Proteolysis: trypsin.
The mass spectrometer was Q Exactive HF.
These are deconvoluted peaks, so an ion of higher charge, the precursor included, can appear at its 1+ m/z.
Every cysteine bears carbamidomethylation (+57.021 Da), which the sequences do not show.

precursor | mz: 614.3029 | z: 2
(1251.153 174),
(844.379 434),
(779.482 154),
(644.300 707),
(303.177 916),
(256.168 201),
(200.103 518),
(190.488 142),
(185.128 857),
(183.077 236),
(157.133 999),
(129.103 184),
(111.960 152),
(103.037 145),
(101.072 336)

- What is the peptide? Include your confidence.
  ALAQAEPEDQR, probability 99%

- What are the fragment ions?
  303.177: y2
644.300: y5
844.379: y7
185.128: b2
256.168: b3
157.133: a2
200.103: internal-AQ
101.072: Q immonium

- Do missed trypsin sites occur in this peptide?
  No site was missed.